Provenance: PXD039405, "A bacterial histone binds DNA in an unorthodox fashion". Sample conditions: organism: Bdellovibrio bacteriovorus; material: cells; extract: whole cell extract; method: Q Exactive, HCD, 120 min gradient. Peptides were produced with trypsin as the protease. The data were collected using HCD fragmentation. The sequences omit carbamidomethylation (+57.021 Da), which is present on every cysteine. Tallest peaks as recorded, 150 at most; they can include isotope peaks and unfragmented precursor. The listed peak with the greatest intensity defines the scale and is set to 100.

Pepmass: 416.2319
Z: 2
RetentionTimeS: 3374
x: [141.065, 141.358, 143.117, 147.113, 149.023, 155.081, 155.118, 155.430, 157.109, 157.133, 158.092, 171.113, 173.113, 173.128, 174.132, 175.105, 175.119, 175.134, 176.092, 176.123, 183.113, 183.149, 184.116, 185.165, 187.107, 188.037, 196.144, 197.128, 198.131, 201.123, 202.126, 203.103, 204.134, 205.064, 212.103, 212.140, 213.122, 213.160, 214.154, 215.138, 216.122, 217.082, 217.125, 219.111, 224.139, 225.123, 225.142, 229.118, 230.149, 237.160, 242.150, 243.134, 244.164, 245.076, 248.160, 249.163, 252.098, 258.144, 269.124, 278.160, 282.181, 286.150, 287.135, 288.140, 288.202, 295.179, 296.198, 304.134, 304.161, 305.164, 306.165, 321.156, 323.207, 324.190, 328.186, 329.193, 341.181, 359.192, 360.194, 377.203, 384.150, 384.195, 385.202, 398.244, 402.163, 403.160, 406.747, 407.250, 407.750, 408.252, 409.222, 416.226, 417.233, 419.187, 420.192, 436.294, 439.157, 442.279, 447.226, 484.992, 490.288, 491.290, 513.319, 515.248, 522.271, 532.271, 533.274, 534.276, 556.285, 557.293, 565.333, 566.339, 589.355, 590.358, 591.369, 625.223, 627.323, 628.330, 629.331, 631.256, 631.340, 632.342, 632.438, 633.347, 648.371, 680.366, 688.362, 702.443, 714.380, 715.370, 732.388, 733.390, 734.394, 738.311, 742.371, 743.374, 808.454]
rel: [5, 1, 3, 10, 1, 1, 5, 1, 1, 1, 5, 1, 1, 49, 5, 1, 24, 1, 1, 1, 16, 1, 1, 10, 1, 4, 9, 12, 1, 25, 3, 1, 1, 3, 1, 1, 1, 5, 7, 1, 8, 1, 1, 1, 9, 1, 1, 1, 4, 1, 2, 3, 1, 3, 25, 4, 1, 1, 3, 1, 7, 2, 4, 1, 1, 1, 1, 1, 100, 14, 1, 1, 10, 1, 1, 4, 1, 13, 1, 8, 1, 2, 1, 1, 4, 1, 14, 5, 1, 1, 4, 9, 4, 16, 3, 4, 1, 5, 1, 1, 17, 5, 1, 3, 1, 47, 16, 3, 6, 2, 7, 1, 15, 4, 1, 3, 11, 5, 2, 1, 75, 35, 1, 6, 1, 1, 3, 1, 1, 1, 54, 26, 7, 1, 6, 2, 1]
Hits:
1) VTVLDER | 99%
Modified residues: none
Elemental formula: C35H62N10O13
Bond coverage: 6 of 6
Neutral mass: 830.449 Da
Order not fixed by the main ion series: none
Explained peaks:
157.109,y1-H2O+
158.092,y1-NH3+
173.128,a2+
174.132,a2+ iso1
175.119,y1+
175.134,a2+ iso2
176.123,y1+ iso1
183.113,b2-H2O+
184.116,b2-H2O+ iso1
185.165,VL-CO internal
201.123,b2+
202.126,b2+ iso1
213.160,VL internal
217.082,DE-CO internal
229.118,LD internal
245.076,DE internal
282.181,b3-H2O+
286.150,y2-H2O+
287.135,y2-NH3+
288.140,y2-NH3+ iso1
304.161,y2+
305.164,y2+ iso1
306.165,y2+ iso2
328.186,VLD internal
402.163,y3-NH3+
419.187,y3+
420.192,y3+ iso1
515.248,y4-NH3+
532.271,y4+
533.274,y4+ iso1
534.276,y4+ iso2
631.340,y5+
632.342,y5+ iso1
633.347,y5+ iso2
714.380,y6-H2O+
732.388,y6+
733.390,y6+ iso1
734.394,y6+ iso2